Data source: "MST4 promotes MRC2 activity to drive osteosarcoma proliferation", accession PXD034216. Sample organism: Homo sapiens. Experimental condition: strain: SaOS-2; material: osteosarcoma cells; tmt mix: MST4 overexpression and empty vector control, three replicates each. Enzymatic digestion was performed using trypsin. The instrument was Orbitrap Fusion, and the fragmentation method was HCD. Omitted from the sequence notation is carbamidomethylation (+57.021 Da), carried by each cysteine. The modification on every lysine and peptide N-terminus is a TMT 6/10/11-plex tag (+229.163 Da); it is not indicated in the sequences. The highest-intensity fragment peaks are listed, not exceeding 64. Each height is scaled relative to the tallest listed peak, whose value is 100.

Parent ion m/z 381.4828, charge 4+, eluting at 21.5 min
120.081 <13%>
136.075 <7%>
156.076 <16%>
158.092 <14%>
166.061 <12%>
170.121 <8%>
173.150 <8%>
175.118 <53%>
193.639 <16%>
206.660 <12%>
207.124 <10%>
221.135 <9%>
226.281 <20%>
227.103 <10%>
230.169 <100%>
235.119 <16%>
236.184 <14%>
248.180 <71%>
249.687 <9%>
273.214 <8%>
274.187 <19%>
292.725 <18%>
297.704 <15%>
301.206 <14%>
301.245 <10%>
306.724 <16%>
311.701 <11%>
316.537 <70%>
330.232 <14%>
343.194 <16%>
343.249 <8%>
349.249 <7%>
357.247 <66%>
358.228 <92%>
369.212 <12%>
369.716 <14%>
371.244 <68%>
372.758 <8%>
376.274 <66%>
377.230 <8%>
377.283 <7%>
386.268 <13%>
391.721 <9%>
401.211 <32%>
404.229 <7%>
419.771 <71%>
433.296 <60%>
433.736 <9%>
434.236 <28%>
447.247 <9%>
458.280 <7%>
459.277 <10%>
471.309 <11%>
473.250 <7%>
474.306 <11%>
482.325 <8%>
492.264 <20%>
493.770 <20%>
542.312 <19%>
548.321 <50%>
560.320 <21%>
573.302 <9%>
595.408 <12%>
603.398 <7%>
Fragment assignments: 376.27 (y1), 433.30 (y2), 548.32 (y3), 343.19 (y4²⁺), 391.72 (y5²⁺), 386.27 (b1), 193.64 (b1²⁺), 306.72 (b3²⁺), 371.24 (b4²⁺), 419.77 (b5²⁺), 560.32 (y8-H2O²⁺), 482.33 (b2-NH3), 595.41 (b3-NH3), 377.23 (precursor-NH3⁴⁺), 230.17 (whole tag)
Possible identities:
1. RILEPHN(deam)GK (0.99)
Modifications: deamidation on N7
Error: -0.8 ppm
Precursor neutral mass: 1521.902 Da
Order not fixed by the main ion series: none